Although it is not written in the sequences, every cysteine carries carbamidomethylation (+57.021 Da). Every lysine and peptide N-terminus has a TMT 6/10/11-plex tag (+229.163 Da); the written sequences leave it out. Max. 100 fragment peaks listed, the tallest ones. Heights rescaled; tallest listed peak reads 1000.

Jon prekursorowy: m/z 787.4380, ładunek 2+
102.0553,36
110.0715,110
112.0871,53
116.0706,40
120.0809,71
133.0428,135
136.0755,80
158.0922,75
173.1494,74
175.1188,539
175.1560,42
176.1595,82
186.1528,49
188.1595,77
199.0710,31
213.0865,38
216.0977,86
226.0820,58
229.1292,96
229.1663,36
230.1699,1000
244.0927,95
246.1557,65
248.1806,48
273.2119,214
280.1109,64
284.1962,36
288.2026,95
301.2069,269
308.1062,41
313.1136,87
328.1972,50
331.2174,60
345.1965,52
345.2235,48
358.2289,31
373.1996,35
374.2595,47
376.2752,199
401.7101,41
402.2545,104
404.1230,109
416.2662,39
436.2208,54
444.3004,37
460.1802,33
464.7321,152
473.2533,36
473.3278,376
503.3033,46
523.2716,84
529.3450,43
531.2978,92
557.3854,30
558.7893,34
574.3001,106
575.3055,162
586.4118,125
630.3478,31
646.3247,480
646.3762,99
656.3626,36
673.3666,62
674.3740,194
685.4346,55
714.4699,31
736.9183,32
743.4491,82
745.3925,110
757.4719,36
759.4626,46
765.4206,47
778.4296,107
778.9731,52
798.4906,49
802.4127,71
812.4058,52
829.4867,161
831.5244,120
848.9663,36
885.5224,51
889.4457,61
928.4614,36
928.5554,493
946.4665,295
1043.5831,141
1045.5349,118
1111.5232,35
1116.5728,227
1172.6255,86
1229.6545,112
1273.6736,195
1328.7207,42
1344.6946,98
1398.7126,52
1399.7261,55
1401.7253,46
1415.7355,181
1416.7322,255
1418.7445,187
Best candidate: ATEDVGSGVALVAR
Confidence: very high, 99%
Mods: only the fixed ones
Protein match: N-acetylglucosamine-6-phosphate deacetylase (Amdhd2, Q8JZV7)
Residues: 83-96
Species: Mus musculus
Measured neutral mass: 1572.861 Da
Peak labels:
m/z 175.1188: y1
m/z 246.1557: y2
m/z 345.2235: y3
m/z 529.3450: y5
m/z 685.4346: y7
m/z 829.4867: y9
m/z 928.5554: y10
m/z 1043.5831: y11
m/z 1172.6255: y12
m/z 1273.6736: y13
m/z 301.2069: b1
m/z 402.2545: b2
m/z 531.2978: b3
m/z 646.3247: b4
m/z 745.3925: b5
m/z 802.4127: b6
m/z 889.4457: b7
m/z 946.4665: b8
m/z 1045.5349: b9
m/z 1116.5728: b10
m/z 1229.6545: b11
m/z 1328.7207: b12
m/z 158.0922: y1-NH3
m/z 229.1292: y2-NH3
m/z 328.1972: y3-NH3
m/z 928.4614: b8-H2O
m/z 273.2119: a1
m/z 374.2595: a2
m/z 503.3033: a3
m/z 778.4296: p-H2O(2+)
m/z 284.1962: VAL internal
m/z 102.0553: imm(E)
m/z 112.0871: imm(R-NH3)
m/z 230.1699: whole tag

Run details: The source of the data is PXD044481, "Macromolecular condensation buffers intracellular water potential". Sampled organism(s): Mus musculus. Conditions of this sample: material: primary lung fibroblasts; tmt channels: control, hypoosmotic, hyperosmotic, low temperature, high temperature (duplicates) mixed in one run. The proteins had been digested by trypsin. Measured on Q Exactive (HCD).